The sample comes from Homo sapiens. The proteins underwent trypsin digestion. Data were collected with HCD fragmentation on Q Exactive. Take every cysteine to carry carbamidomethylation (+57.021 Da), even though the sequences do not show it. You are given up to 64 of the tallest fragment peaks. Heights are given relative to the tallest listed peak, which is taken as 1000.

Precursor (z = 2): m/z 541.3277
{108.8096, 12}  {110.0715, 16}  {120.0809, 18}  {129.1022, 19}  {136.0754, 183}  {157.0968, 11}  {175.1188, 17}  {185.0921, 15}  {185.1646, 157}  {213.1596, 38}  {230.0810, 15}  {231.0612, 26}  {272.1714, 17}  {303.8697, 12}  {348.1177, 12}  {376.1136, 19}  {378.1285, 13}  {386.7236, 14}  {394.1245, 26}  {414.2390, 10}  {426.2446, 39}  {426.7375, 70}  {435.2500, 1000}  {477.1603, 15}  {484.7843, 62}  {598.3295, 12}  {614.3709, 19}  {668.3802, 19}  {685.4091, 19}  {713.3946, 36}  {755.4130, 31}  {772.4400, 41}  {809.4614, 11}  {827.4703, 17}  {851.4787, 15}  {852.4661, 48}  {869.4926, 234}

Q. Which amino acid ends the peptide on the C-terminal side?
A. R (arginine).

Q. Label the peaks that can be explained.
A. 157.0968 [internal PS-CO]; 175.1188 [y1]; 185.0921 [internal PS]; 185.1646 [a2]; 213.1596 [b2]; 272.1714 [y2]; 386.7236 [y7 2+]; 426.2446 [y8-H2O 2+]; 426.7375 [y8-NH3 2+]; 435.2500 [y8 2+]; 484.7843 [y9 2+]; 598.3295 [internal PSASVR]; 614.3709 [y5]; 668.3802 [y6-NH3]; 685.4091 [y6]; 755.4130 [y7-NH3]; 772.4400 [y7]; 851.4787 [y8-H2O]; 852.4661 [y8-NH3]; 869.4926 [y8]

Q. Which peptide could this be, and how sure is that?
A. LVPSASVRPR - 99%

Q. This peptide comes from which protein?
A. Alanine--tRNA ligase, mitochondrial (AARS2, Q5JTZ9), residues 58 to 67.

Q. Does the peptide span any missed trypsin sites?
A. No, none.

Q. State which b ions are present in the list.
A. b2.